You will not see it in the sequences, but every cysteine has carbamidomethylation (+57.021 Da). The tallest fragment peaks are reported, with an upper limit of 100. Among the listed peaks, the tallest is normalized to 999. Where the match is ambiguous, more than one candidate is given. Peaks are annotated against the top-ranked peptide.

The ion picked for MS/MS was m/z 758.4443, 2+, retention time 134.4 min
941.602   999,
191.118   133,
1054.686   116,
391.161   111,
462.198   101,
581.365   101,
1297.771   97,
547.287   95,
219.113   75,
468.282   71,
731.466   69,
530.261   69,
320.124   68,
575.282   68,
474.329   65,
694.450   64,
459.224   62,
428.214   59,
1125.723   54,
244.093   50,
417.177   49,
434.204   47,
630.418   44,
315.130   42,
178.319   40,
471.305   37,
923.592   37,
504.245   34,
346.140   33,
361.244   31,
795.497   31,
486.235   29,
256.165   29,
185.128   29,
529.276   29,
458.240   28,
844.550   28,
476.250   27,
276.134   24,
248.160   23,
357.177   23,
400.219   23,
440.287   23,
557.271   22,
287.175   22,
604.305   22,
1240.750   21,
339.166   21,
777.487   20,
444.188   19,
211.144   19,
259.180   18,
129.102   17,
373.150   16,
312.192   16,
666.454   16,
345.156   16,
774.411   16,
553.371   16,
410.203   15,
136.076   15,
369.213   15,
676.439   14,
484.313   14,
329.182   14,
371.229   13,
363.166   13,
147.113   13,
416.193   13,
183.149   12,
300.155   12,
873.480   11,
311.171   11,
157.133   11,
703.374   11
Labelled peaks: y1-18 at 129.102; y1 at 147.113; int. AL-28 at 157.133; int. LP-28 at 183.149; int. AL at 185.128; a2 at 191.118; int. LP at 211.144; b2 at 219.113; int. GDA at 244.093; y2 at 248.160; b3 at 276.134; int. DAL at 300.155; int. PLT at 312.192; int. FGD at 320.124; int. GDAL at 357.177; y3 at 361.244; a4 at 363.166; int. PLTG at 369.213; int. LTGV at 371.229; b4-18 at 373.150; b4 at 391.161; a5 at 434.204; b5-18 at 444.188; b5 at 462.198; int. PLTGV at 468.282; y9^2 at 471.305; y4 at 474.329; a6 at 547.287; b6-18 at 557.271; b6 at 575.282; int. PLTGVI at 581.365; y6 at 630.418; y7 at 731.466; y8 at 844.550; y9-18 at 923.592; y9 at 941.602; y10 at 1054.686; y11 at 1125.723; y12 at 1240.750; y13 at 1297.771
Proposed peptide: AFGDALPLTGVILTK 0.99
Mods: none
Monoisotopic mass: 1514.8708 Da
Precursor mass error: +2.1 ppm
Explained intensity: 75%
Bonds covered: 12 of 14
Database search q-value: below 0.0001
Order not shown by the fragments: A1-F2, G10-V11

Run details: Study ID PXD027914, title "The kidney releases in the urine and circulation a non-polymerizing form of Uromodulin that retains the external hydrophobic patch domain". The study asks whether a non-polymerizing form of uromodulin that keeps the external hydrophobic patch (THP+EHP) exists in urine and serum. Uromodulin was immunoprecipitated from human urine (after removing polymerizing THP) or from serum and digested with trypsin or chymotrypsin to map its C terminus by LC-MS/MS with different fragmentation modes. Recorded for this sample: organism: Homo sapiens; method: Orbitrap Fusion Lumos, trypsin digest, EThcD. The sample was digested using trypsin. The spectra were recorded with HCD fragmentation.